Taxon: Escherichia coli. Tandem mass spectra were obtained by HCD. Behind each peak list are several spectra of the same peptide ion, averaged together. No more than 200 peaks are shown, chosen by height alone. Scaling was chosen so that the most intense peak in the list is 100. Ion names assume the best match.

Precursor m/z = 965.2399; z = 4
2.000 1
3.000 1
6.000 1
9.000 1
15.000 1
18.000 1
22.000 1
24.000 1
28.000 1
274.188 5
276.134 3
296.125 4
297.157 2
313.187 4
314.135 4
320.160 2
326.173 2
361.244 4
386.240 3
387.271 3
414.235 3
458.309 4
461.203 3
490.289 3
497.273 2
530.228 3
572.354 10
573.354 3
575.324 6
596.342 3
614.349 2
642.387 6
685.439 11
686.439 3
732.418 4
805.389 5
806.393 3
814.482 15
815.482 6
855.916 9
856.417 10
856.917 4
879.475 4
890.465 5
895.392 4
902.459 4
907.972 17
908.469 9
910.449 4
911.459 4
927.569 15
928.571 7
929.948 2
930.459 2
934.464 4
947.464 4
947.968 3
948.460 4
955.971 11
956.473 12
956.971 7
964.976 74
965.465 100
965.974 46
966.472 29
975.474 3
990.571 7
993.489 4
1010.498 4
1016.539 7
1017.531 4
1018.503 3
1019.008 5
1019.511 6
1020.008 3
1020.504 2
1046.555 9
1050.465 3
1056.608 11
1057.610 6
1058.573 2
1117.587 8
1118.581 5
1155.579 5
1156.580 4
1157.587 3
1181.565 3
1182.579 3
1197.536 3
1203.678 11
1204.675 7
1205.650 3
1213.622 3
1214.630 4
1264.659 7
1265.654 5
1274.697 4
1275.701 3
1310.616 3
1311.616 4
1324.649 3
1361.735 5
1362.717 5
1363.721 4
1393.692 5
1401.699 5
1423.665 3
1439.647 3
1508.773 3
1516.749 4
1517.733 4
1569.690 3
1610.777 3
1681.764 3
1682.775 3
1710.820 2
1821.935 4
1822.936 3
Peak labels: y2 +VR at 274.188; y3 +L at 387.271; y4 +A at 458.309; y5 +N at 572.354; y6 +L at 685.439; y7 +E at 814.482; y8 +L at 927.569; y9 +E at 1056.608; y10 +F at 1203.678; y11 +A at 1274.697; y12 +S at 1361.735; y16 at 1821.935; y16^2 at 911.459; b4 at 414.235; b6 +TV at 614.349; b12 at 1182.579; b13 +E at 1311.616; b21^2 at 1019.008; b28^2 at 1401.699; y16-18^2 at 902.459; b3-18 at 297.157; b5-18 at 497.273; b6-18 at 596.342; b12-64 at 1118.581; b21-17^2 at 1010.498; a4 at 386.240; int. PSE-18 at 296.125; int. PSE at 314.135; int. EPV at 326.173; int. PSEF at 461.203; y5 iso1 at 573.354; y6 iso1 at 686.439; y7 iso1 at 815.482; y8 iso1 at 928.571; b21^2 iso1 at 1019.511; b21^2 iso2 at 1020.008; b21^2 iso3 at 1020.504; y9 iso1 at 1057.610; y10 iso1 at 1204.675; y11 iso1 at 1275.701; y12 iso1 at 1362.717; y12 iso2 at 1363.721; y16 iso1 at 1822.936
Interpretation: LSNVTVGAGM[Oxidation]VHEPVSQATAAPSEFSAFELELNALVR (good, 90%)
Modified residues: oxidation on M10 | Theoretical neutral mass: 3856.9306 Da | Cleavages seen: 16 of 36 | Protein: Sulfate adenylyltransferase subunit 1 (cysN, P23845) | Location: 424-460 | Species: Escherichia coli | Residues whose order the peaks leave open: L1-V4, T5-V6, G7-H12, P14-A21, P22-F25, V36-R37